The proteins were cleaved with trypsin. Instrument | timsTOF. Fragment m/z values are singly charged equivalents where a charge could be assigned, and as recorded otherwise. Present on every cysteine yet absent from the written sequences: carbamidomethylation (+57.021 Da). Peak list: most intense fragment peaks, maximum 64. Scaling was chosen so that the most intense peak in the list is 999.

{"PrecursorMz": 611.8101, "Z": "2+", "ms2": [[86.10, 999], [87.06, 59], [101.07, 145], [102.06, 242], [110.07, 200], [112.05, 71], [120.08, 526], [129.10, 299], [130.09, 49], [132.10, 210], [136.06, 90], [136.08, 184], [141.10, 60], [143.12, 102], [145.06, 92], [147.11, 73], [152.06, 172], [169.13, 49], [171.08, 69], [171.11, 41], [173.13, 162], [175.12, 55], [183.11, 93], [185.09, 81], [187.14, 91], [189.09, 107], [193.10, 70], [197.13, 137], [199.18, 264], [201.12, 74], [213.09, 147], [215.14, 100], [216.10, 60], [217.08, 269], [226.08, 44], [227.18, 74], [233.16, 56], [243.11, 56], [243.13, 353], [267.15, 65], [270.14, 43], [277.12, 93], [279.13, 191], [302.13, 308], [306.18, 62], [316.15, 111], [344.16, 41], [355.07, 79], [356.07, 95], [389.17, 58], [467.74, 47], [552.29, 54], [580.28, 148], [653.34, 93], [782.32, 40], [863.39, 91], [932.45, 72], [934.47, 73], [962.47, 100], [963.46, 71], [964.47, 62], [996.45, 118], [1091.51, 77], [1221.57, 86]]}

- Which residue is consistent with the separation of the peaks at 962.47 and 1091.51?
  Spacing 129.04 -> glutamate (E), residue mass 129.04.

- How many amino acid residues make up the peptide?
  It has 12 residues.

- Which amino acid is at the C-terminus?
  L/I, leucine or isoleucine.

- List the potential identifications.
  SGAQVHPEGVEL, probability 0.90

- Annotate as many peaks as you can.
  86.10	imm(L/I)
101.07	imm(Q)
102.06	imm(E)
110.07	imm(H)
132.10	y1
145.06	b2
216.10	b3
243.13	y2-H2O
344.16	b4
552.29	a6
580.28	b6
863.39	b9
934.47	a10
962.47	b10
1091.51	b11

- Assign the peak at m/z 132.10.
  Ion y1 is the peak at m/z 132.10: the last residue (L), charge 1+.

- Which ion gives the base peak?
  The peak at m/z 86.10 is the ion imm(L/I), which here means the immonium ion of leucine or isoleucine.

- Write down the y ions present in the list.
  y1.

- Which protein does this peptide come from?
  Guanine nucleotide-exchange factor SEC12 (Preb, Q9WUQ2), residues 128 to 139.